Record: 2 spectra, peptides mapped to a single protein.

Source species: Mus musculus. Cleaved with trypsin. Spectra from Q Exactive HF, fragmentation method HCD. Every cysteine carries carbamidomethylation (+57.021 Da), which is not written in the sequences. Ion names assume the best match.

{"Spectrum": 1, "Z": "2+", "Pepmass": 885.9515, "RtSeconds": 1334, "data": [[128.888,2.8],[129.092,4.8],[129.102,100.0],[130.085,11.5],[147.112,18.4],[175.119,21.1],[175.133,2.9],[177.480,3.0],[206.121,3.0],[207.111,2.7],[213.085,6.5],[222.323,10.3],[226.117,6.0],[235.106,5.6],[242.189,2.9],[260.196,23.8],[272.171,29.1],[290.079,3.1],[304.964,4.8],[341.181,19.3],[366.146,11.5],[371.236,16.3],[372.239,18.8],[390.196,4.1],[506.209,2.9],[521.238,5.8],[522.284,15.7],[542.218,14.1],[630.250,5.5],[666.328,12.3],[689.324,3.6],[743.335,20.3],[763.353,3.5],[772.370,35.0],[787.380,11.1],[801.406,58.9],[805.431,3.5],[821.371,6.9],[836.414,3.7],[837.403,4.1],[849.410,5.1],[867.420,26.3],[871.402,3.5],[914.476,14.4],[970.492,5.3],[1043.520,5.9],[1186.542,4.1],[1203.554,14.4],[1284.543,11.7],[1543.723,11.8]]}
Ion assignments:
147.11: y1
260.20: y2
801.41: y7
914.48: y8
1043.52: y9
1203.55: y10
666.33: y11^2+
1543.72: y13
772.37: y13^2+
836.41: y14^2+
970.49: b8
129.10: y1-H2O
130.09: y1-NH3
1186.54: y10-NH3
763.35: y13-H2O^2+
341.18: internal-KPD
542.22: internal-PQNSD
630.25: internal-PDKCE
743.34: internal-PDKCEL
Putative peptide: VKPDKCELPQNSDIK
Probability: 0.99
Runners-up: none

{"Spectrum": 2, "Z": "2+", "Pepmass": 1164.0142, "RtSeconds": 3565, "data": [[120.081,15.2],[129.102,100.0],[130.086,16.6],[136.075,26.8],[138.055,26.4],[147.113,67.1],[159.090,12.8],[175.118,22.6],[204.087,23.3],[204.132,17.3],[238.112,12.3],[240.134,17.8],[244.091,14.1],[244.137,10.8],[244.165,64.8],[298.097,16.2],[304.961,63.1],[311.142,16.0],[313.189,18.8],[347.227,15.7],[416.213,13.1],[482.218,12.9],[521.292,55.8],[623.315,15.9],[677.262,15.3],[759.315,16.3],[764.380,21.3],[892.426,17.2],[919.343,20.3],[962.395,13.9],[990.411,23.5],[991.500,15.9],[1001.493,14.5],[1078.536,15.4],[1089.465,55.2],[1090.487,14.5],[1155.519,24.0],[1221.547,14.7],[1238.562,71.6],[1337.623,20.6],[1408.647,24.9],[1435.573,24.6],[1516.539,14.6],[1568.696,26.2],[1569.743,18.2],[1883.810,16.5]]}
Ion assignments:
147.11: y1
347.23: y3
521.29: y5
764.38: y7
892.43: y8
991.50: y9
1078.54: y10
1238.56: y11
1337.62: y12
1408.65: y13
1568.70: y14
1883.81: y16
759.32: b6
919.34: b7
990.41: b8
1089.47: b9
1435.57: b12
129.10: y1-H2O
130.09: y1-NH3
1221.55: y11-NH3
240.13: b2-H2O
962.40: a8
1155.52: precursor-NH3^2+
244.09: internal-NE
159.09: imm W
Putative peptide: KEGEWECAVCSVQNESSSLK
Probability: 0.99
Runners-up: none

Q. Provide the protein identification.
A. E3 SUMO-protein ligase RanBP2 (Ranbp2, Q9ERU9).